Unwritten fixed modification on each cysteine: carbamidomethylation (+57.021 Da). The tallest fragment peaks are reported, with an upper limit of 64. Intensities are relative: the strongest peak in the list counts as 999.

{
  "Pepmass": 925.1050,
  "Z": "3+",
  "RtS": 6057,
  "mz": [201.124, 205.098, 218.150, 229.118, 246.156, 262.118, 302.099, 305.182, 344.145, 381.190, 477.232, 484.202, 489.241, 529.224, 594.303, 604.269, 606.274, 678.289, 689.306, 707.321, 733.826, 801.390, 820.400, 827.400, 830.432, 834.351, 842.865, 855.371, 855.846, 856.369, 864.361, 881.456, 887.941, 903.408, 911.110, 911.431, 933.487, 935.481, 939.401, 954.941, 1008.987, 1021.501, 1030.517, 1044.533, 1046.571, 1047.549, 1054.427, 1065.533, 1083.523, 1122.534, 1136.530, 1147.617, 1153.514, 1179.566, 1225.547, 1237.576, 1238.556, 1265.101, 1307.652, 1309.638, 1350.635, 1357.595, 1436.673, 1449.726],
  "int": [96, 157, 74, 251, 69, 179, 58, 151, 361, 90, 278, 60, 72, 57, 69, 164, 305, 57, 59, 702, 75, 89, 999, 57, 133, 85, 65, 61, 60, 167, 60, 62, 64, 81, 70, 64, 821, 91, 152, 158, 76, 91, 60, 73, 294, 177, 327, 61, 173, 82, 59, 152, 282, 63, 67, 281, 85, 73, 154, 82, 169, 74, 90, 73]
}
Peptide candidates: {"LDDANDAGGK[Carbamyl]HSLECTLILTEGDSAK": 0.95}
Modified residues: carbamylation on K10
Chemical formula: C113H185N33O46S
Calculated mass: 2772.2872 Da
Share of listed intensity explained: 53%
Taxon: Homo sapiens
Measured neutral mass: 2772.293 Da
Peak assignments:
  820.400 y8+
  933.487 y9+
  707.321 y7+
  344.145 b3+
  606.274 y6+
  1046.571 y10+
  477.232 y5+
  229.118 b2+
  1307.652 y12+
  1147.617 y11+
  305.182 y3+
  201.124 a2+
  1021.501 y19-NH3++
  733.826 b14++
  218.150 y2+
  855.371 b16-H2O++
  1065.533 y20++
  864.361 b16++
  855.846 b16-NH3++
  689.306 y7-H2O+
  302.099 DDA internal
  529.224 b5+

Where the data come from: Source species: Homo sapiens. Experimental condition: strain: LoVo. Proteolysis: trypsin. Fragmentation by HCD.